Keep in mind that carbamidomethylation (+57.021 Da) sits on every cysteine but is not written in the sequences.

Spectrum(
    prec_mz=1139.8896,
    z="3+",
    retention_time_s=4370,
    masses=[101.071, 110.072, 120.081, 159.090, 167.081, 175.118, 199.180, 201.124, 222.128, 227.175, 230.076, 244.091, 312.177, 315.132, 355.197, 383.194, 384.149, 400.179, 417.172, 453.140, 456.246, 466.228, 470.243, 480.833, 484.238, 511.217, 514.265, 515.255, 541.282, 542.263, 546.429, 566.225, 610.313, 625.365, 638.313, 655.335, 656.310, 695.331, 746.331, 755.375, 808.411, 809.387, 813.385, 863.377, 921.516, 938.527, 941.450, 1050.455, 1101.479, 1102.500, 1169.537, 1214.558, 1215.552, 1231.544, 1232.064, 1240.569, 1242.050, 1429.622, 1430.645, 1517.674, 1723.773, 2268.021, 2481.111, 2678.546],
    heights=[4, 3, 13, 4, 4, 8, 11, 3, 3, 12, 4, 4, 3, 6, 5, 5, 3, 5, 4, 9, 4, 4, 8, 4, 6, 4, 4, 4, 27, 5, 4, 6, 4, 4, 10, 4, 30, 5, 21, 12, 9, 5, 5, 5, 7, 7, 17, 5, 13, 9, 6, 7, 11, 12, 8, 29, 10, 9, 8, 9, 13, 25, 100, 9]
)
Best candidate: ILAQDNLGLPNGLTFDAFSSQ[Deamidated]LCWVDAGTHR
ID confidence: 0.80
Other contenders: anything else, probability 0.20
Interpreted peaks:
* 101.071 = immonium Q
* 110.072 = immonium H
* 120.081 = immonium F
* 159.090 = immonium W
* 175.118 = y1
* 199.180 = a2
* 227.175 = b2
* 230.076 = internal DN
* 244.091 = internal QD
* 312.177 = y2
* 315.132 = internal AQD
* 400.179 = internal DNLG
* 470.243 = y4
* 541.282 = y5
* 638.313 = b6-NH3
* 655.335 = b6
* 656.310 = y6
* 755.375 = y7
* 808.411 = b8-NH3
* 938.527 = b9
* 941.450 = y8
* 1101.479 = y9
* 1214.558 = y10
* 1215.552 = y10 isotope
* 1231.544 = y22-H2O++
* 1232.064 = y22-NH3++
* 1240.569 = y22++
* 1430.645 = y12
* 1517.674 = y13

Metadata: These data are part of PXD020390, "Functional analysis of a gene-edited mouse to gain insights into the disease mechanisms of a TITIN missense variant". Taxon: Mus musculus. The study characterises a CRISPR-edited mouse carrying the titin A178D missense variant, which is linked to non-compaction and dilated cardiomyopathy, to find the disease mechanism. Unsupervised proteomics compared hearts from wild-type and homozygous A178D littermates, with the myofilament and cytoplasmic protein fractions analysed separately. Experimental condition: material: heart. Proteins were digested with trypsin. Instrument = Q Exactive.